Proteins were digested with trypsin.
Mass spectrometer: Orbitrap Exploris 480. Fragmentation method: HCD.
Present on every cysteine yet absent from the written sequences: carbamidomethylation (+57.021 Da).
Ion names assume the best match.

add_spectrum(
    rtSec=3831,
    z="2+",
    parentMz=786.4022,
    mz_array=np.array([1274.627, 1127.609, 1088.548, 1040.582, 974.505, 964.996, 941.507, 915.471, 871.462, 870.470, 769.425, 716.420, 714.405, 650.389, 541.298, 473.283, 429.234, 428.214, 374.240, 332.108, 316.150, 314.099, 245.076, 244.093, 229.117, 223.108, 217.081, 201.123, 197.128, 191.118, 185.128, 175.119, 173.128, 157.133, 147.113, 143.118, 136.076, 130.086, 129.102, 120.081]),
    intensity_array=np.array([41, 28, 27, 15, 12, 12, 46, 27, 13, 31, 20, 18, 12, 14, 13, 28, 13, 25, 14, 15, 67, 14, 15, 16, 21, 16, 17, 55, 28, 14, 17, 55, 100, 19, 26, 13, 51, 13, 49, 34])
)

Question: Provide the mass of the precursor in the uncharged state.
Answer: 1570.790 Da, i.e. (m/z − 1.00728) × 2.

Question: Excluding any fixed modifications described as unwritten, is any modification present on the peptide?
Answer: None to report.

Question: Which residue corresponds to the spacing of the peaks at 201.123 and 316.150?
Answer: The gap is 115.027, which matches aspartate (D), residue mass 115.027.

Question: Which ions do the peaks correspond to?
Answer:
147.11	y1
374.24	y3
650.39	y5
870.47	y7
941.51	y8
1040.58	y9
1127.61	y10
201.12	b2
316.15	b3
129.10	y1-H2O
130.09	y1-NH3
173.13	a2
217.08	internal ES
245.08	internal DE
314.10	internal SDE-H2O
332.11	internal SDE
136.08	imm. Y

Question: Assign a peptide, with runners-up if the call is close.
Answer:
* LSDESVAGYYLNLK - very strong

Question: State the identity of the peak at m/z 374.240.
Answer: m/z 374.240: y3, the last 3 residues (NLK), charge 1+.

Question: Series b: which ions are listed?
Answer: b2 and b3.

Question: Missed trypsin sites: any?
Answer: No site was missed.